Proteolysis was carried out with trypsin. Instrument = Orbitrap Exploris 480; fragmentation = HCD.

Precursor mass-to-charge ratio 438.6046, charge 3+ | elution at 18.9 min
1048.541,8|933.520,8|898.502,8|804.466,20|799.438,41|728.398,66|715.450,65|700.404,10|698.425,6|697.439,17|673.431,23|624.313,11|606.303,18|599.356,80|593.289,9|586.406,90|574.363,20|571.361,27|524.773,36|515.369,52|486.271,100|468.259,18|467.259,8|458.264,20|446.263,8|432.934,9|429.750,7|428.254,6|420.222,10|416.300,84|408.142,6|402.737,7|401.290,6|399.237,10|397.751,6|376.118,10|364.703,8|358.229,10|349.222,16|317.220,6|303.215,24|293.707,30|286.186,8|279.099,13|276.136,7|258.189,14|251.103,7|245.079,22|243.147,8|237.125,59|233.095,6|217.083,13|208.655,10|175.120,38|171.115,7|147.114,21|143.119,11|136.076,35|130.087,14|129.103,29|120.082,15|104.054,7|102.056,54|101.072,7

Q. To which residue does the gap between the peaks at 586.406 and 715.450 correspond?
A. Delta = 129.044; match: glutamate (E) (residue mass 129.043).

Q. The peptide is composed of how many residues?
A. Its length is 11 residues.

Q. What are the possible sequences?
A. RLESIEAVIKR, very high

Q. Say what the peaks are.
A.
immonium E: 102.056
int. AV-CO: 143.119
int. AV: 171.115
y1: 175.120
y3^2: 208.655
int. ES: 217.083
y4^2: 258.189
y2-NH3: 286.186
y5^2: 293.707
y2: 303.215
y6-H2O^2: 349.222
y6^2: 358.229
b6^2: 364.703
b3: 399.237
y3: 416.300
b4-H2O: 468.259
b4: 486.271
y4: 515.369
a5: 571.361
y5: 586.406
b5: 599.356
y6-H2O: 697.439
y6-NH3: 698.425
a6: 700.404
y6: 715.450
b6: 728.398
b7: 799.438
b8: 898.502
Another precursor seems to contribute: TYDEMVKEGLK [z=3] - y1 147.114, y3 317.220, y4 446.263, y5 574.363, y6 673.431, y7 804.466, y9 1048.541